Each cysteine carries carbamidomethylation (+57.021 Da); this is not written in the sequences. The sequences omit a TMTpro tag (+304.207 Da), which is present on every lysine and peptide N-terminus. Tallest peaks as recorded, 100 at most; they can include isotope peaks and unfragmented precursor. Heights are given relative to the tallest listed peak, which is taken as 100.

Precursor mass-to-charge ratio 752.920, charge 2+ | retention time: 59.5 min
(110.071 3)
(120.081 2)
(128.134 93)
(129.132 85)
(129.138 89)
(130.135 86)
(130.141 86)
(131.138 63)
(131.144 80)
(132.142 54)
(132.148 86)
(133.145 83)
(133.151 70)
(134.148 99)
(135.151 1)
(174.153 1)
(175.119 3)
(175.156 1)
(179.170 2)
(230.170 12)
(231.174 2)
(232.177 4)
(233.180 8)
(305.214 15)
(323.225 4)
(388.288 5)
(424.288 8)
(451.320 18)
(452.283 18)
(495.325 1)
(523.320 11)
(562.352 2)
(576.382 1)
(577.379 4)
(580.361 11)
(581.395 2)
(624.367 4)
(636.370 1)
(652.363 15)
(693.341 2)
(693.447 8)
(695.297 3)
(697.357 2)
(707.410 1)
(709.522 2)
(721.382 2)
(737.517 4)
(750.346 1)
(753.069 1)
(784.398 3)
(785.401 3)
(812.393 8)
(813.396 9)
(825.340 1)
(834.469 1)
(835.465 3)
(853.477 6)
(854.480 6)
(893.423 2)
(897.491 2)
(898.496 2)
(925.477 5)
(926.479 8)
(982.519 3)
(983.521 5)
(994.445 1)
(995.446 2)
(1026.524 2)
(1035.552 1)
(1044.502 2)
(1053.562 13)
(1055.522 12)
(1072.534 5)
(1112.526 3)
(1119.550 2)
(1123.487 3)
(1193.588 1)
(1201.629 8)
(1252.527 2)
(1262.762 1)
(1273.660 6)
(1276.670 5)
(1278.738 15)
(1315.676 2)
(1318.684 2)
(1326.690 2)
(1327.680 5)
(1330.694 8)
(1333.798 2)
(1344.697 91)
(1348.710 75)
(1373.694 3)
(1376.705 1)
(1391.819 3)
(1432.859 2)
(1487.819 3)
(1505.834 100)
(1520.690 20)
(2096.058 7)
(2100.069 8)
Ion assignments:
y1 +K	451.320
y2 +E	580.361
y3 +L	693.447
y4 +C	853.477
y5 +E	982.519
y6 +A	1053.562
b1 +F	452.283
b2 +A	523.320
b3 +E	652.363
b4 +C	812.393
b5 +L	925.477
y2-H2O	562.352
y4-H2O	835.465
y6-H2O	1035.552
a1	424.288
a2	495.325
a3	624.367
a4	784.398
Imm-F	120.081
cleaved tag	305.214
reporter ion	128.134
reporter ion	129.132
reporter ion	129.138
reporter ion	130.135
reporter ion	130.141
reporter ion	131.138
reporter ion	131.144
reporter ion	132.142
reporter ion	132.148
reporter ion	133.145
reporter ion	133.151
reporter ion	134.148
reporter ion	135.151
y4 iso1	854.480
Likeliest peptide: FAECLEK
Probability correct: 0.99
Modified residues: only the fixed ones; Formula: C55[13C]14H111N11[15N]4O19S; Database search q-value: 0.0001; Precursor neutral mass: 1503.825 Da; Order taken from the database: none

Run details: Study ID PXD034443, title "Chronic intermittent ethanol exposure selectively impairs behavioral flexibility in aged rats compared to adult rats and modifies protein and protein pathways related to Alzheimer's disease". Sample species: Rattus norvegicus. The sample: material: hippocampus; time: aged (70 weeks old at start); tmt mix: ethanol gavage and water gavage rats; fraction: 3. Digestion: trypsin. MS/MS acquired on Q Exactive HF.